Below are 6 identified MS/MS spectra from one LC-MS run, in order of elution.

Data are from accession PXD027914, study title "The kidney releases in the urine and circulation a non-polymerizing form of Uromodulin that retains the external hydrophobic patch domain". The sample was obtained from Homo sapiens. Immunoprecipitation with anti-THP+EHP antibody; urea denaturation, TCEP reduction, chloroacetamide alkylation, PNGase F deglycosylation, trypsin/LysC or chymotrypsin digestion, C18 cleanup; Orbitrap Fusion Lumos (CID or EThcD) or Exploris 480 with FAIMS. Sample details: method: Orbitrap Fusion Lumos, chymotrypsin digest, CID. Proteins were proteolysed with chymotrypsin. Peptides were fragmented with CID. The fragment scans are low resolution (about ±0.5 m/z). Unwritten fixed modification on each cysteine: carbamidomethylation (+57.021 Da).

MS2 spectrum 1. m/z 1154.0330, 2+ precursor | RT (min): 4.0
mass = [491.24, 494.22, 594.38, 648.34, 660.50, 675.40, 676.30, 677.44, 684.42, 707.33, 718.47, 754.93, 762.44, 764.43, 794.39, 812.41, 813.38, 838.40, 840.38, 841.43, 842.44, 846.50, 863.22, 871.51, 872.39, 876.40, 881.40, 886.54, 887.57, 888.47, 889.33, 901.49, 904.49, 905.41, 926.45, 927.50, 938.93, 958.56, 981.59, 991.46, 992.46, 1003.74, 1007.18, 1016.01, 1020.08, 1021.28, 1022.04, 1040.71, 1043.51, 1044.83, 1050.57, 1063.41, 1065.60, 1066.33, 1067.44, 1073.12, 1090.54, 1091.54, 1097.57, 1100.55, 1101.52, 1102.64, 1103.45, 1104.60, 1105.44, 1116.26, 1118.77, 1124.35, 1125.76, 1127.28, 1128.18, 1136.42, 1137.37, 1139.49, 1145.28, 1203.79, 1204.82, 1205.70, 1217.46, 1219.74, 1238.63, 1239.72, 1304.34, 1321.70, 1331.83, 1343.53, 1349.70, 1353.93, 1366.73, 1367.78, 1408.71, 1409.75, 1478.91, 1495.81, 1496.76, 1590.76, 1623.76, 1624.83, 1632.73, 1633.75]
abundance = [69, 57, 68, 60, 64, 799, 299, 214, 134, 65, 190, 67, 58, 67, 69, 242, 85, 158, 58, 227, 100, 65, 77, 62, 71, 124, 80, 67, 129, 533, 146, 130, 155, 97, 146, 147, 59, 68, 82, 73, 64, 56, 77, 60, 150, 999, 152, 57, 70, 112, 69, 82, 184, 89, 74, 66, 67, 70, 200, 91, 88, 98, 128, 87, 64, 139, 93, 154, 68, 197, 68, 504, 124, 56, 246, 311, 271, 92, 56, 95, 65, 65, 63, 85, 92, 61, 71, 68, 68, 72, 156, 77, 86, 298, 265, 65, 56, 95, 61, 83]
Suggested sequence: GGGSSSGGHKSSSSGSVGESSSKGPR, probability 0.99
Chemical formula: C88H147N33O40
Error: +1.4 ppm
Cleavages seen: 8 of 25
Order not shown by the fragments: G2-H9, S13-G15, S16-V17, G18-E19, S20-R26
Annotation: 684.42 = b9; 718.47 = y7; 794.39 = b10-H2O; 812.41 = b10; 813.38 = b10 13C; 871.51 = a11; 881.40 = b11-H2O; 886.54 = y9-H2O; 904.49 = y9; 905.41 = y9 13C; 958.56 = a12; 1090.54 = y11; 1125.76 = y25(2+); 1145.28 = parent-H2O(2+); 1217.46 = b15; 1321.70 = y14; 1408.71 = y15; 1409.75 = y15 13C; 1495.81 = y16; 1496.76 = y16 13C; 1623.76 = y17

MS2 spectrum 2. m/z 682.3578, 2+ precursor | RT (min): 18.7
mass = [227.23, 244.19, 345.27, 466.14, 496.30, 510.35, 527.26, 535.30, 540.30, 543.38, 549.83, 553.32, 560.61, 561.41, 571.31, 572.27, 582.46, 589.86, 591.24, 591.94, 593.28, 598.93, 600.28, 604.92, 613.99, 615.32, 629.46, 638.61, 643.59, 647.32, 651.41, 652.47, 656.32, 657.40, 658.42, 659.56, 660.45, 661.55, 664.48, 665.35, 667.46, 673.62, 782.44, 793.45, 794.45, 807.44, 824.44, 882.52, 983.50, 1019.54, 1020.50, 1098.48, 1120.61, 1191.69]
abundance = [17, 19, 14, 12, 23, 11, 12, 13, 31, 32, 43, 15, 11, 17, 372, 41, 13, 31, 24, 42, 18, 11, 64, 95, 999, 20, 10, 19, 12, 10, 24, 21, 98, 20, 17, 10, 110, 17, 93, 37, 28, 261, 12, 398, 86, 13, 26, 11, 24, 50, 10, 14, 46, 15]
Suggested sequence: SRTPEPRPSLSH, probability 0.99
Chemical formula: C57H94N20O19
Error: +0.5 ppm
Cleavages seen: 5 of 11
Order not shown by the fragments: S1-R2, P4-E5, P6-R7, P8-S11
Annotation: 540.30 = y5; 543.38 = a5; 571.31 = b5; 572.27 = b5 13C; 604.92 = b11(2+); 651.41 = b6-NH3; 673.62 = parent-H2O(2+); 793.45 = y7; 794.45 = y7 13C; 824.44 = b7; 1019.54 = y9; 1020.50 = y9 13C; 1120.61 = y10

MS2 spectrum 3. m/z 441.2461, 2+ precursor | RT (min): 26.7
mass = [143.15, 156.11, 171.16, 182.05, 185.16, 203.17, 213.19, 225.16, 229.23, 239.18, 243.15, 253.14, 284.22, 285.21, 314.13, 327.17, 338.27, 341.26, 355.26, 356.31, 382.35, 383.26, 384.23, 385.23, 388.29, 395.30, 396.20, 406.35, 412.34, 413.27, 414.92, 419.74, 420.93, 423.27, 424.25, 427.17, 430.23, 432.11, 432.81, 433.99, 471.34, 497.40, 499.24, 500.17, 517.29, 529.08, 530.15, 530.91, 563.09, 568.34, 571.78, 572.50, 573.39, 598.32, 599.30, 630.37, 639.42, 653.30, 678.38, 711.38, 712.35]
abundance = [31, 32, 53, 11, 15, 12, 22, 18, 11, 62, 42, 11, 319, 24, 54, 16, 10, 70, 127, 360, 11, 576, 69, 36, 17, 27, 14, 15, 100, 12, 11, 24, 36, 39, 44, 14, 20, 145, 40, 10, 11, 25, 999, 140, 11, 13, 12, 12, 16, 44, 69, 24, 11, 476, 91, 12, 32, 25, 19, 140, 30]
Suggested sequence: GLLVGGAASH, probability 0.99
Chemical formula: C38H64N12O12
Error: +1.1 ppm
Cleavages seen: 7 of 9
Order not shown by the fragments: G1-L2
Annotation: 143.15 = a2; 156.11 = y1; 171.16 = b2; 243.15 = y2; 284.22 = b3; 314.13 = y3; 355.26 = a4; 356.31 = y8(2+); 383.26 = b4; 384.23 = b4 13C; 385.23 = y4; 412.34 = a5; 424.25 = y5-H2O; 432.11 = parent-H2O(2+); 497.40 = b6; 499.24 = y6; 500.17 = y6 13C; 568.34 = b7; 598.32 = y7; 599.30 = y7 13C; 639.42 = b8; 711.38 = y8; 712.35 = y8 13C

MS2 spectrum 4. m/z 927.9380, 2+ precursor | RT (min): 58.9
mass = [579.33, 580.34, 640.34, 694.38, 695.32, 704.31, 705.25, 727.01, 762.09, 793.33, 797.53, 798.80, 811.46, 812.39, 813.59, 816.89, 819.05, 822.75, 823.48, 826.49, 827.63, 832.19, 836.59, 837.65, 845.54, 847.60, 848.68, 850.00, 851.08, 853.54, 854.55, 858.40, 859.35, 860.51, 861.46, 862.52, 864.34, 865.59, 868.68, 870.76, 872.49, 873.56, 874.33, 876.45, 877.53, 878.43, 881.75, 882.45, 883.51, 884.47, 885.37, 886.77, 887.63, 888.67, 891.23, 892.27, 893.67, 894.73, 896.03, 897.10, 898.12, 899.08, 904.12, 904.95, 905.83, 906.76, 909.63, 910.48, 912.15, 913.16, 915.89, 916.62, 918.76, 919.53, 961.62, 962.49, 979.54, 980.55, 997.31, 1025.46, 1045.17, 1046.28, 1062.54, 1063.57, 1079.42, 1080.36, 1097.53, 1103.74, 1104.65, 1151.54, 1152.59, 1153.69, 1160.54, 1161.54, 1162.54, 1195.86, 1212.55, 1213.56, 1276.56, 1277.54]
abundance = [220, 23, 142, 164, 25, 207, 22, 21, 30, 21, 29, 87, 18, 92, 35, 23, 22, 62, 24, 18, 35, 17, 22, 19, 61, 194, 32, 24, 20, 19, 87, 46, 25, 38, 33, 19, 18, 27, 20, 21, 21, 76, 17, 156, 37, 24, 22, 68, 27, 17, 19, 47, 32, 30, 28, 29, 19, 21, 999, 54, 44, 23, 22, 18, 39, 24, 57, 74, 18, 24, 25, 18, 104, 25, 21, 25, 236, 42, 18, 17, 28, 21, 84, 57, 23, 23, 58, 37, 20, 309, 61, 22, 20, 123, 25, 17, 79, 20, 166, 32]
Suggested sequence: M[Oxidation]LRATDGDLGDN[Deamidated]GTVRF, probability 0.98
Chemical formula: C76H123N23O29S
Error: +2.0 ppm
Cleavages seen: 5 of 16
Order not shown by the fragments: L2-D6, G7-D8, L9-D11, G13-F17
Annotation: 579.33 = y5; 580.34 = y5 13C; 694.38 = y6; 695.32 = y6 13C; 704.31 = b6; 705.25 = b6 13C; 854.55 = y16(2+); 858.40 = b8-H2O; 876.45 = b8; 877.53 = b8 13C; 918.76 = parent-H2O(2+); 962.49 = y9-NH3; 979.54 = y9; 980.55 = y9 13C; 1151.54 = y11; 1152.59 = y11 13C; 1161.54 = b11; 1162.54 = b11 13C; 1276.56 = b12; 1277.54 = b12 13C

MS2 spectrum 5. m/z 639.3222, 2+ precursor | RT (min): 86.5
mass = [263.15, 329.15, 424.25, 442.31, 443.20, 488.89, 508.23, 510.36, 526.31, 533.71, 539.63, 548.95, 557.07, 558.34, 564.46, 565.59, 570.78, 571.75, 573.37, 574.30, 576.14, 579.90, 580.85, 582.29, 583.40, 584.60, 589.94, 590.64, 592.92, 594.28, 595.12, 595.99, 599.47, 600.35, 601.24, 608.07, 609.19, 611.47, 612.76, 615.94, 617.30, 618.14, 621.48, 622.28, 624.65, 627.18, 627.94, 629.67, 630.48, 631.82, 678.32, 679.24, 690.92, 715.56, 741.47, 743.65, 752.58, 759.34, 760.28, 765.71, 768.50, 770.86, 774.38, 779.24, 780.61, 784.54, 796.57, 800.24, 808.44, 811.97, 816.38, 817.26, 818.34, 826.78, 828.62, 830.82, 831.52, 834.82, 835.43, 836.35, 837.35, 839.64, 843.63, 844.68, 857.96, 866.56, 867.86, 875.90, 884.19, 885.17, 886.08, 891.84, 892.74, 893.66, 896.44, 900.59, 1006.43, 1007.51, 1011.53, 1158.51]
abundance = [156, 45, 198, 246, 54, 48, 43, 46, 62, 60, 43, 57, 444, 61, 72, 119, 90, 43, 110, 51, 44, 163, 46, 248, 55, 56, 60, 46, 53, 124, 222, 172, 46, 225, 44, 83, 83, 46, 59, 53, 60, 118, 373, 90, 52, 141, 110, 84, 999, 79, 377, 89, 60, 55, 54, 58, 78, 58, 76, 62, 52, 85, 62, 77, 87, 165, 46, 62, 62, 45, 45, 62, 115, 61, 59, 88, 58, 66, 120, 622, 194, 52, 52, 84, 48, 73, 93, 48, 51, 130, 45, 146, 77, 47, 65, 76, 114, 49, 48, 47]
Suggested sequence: GTIGIGTPAQDFT, probability 0.99
Chemical formula: C56H88N14O20
Error: -0.1 ppm
Cleavages seen: 8 of 12
Order not shown by the fragments: G1-I3, G6-T7, P8-A9
Annotation: 329.15 = b4; 424.25 = b5-H2O; 442.31 = b5; 443.20 = b5 13C; 510.36 = y4; 582.29 = b7-H2O; 583.40 = b7-H2O 13C; 600.35 = b7; 601.24 = b7 13C; 630.48 = parent-H2O(2+); 678.32 = y6; 679.24 = y6 13C; 768.50 = b9; 818.34 = y8-H2O; 836.35 = y8; 837.35 = y8 13C; 896.44 = b10; 1006.43 = y10; 1007.51 = y10 13C; 1011.53 = b11; 1158.51 = b12

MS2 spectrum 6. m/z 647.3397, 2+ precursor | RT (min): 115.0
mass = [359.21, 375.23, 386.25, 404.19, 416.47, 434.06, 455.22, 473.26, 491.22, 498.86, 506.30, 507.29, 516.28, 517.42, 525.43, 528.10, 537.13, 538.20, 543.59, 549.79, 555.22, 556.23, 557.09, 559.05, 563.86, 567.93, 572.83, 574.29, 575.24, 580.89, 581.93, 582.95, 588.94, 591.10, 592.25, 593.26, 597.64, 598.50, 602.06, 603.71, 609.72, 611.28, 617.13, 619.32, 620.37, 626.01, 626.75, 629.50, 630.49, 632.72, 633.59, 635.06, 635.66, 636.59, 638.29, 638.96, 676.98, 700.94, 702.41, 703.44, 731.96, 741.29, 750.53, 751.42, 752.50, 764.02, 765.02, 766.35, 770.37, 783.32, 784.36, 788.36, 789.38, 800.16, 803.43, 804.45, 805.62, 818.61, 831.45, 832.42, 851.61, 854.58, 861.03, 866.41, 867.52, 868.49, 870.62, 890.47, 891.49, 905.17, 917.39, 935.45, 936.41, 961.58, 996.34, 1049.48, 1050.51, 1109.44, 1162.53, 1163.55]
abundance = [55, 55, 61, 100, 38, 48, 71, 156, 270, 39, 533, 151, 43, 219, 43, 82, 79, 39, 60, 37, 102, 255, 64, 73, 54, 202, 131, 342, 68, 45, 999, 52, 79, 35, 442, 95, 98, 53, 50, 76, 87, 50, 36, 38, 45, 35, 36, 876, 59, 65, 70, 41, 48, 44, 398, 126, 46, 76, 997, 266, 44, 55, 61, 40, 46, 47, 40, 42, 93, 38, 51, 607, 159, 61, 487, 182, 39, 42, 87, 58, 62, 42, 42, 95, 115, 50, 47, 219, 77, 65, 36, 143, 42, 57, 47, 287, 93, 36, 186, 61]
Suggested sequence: SGTSASTPVFGGIL, probability 0.99
Chemical formula: C57H92N14O20
Error: +2.8 ppm
Cleavages seen: 8 of 13
Order not shown by the fragments: S1-S4, P8-V9
Annotation: 359.21 = y4; 386.25 = b5-H2O; 404.19 = b5; 473.26 = b6-H2O; 491.22 = b6; 506.30 = y5; 507.29 = y5 13C; 574.29 = b7-H2O; 575.24 = b7-H2O 13C; 592.25 = b7; 593.26 = b7 13C; 638.29 = parent-H2O(2+); 702.41 = y7; 703.44 = y7 13C; 770.37 = b9-H2O; 788.36 = b9; 789.38 = b9 13C; 803.43 = y8; 804.45 = y8 13C; 890.47 = y9; 891.49 = y9 13C; 917.39 = b10-H2O; 935.45 = b10; 936.41 = b10 13C; 961.58 = y10; 1049.48 = b12; 1050.51 = b12 13C; 1162.53 = b13; 1163.55 = b13 13C